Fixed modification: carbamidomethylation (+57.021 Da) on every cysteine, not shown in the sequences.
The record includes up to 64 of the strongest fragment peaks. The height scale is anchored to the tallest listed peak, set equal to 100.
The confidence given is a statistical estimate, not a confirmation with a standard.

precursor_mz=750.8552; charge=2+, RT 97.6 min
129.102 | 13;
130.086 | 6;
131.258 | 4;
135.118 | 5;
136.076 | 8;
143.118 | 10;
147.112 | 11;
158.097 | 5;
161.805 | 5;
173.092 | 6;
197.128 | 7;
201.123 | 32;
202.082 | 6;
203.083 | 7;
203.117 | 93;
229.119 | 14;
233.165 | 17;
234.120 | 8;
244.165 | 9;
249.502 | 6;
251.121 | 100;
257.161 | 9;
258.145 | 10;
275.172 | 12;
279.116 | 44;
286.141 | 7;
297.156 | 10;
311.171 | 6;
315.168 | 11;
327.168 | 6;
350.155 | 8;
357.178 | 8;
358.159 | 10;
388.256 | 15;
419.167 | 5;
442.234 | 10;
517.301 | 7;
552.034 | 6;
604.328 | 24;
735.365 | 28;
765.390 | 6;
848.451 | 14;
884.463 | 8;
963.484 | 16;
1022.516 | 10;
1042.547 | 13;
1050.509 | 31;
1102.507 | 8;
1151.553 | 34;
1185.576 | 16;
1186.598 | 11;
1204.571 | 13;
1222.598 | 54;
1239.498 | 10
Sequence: FMATSDLMSELQK (confidence 99%)
PTMs: none
Elemental formula: C64H105N15O22S2
Precursor error: -2.8 ppm
Matched intensity: 60%
Bond coverage: 11 of 12
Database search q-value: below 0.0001
Protein match: Cullin-associated NEDD8-dissociated protein 2 (CAND2, O75155)
Taxon: Homo sapiens
Observed mass: 1499.696 Da
Labelled peaks:
m/z 147.112: y_1 +K
m/z 275.172: y_2 +Q
m/z 388.256: y_3 +L
m/z 517.301: y_4 +E
m/z 604.328: y_5 +S
m/z 735.365: y_6 +M
m/z 848.451: y_7 +L
m/z 963.484: y_8 +D
m/z 1050.509: y_9 +S
m/z 1151.553: y_10 +T
m/z 1222.598: y_11 +A
m/z 279.116: b_2 +FM
m/z 350.155: b_3 +A
m/z 129.102: y_1-H2O
m/z 130.086: y_1-NH3
m/z 257.161: y_2-H2O
m/z 258.145: y_2-NH3
m/z 1204.571: y_11-H2O
m/z 251.121: a_2
m/z 173.092: int(AT)
m/z 201.123: int(DL-CO)
m/z 203.083: int(MA)
m/z 229.119: int(DL)

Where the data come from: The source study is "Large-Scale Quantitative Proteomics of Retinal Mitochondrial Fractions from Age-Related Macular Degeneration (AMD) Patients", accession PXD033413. The sample comes from Homo sapiens. Sample conditions: material: retinal pigment epithelium, organelle-enriched fraction; clinical group: early AMD (Minnesota Grading System stage 2). Proteins were digested with trypsin. The experiment used Orbitrap Fusion Lumos as its mass spectrometer.